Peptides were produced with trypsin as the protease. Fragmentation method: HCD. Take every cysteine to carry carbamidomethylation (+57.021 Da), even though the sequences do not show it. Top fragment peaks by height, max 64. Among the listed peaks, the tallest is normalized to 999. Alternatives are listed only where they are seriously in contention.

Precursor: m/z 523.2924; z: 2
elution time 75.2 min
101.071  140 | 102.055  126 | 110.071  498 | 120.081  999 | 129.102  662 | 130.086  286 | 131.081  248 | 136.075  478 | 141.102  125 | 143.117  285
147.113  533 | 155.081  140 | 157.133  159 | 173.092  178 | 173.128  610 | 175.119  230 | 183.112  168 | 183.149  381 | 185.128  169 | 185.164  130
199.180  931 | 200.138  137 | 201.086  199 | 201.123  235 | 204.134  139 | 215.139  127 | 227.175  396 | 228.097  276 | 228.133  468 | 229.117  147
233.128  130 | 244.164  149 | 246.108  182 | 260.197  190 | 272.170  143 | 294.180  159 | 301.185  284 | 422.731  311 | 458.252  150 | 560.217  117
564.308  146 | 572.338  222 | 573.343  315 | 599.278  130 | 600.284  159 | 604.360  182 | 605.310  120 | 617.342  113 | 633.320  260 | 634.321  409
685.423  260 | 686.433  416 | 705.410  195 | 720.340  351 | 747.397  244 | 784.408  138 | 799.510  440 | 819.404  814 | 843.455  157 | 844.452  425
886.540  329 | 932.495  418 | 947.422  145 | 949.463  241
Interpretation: LLVDETDLK, secure, 99%
Modifications: none
Formula: C46H80N10O17
Mass error: -0.0 ppm
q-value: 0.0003
Measured neutral mass: 1044.570 Da
Peak identities: 102.06 imm E | 129.10 y1-H2O+ | 130.09 y1-NH3+ | 147.11 y1+ | 199.18 a2+ | 227.18 b2+ | 260.20 y2+ | 605.31 y5+ | 720.34 y6+ | 819.40 y7+ | 932.50 y8+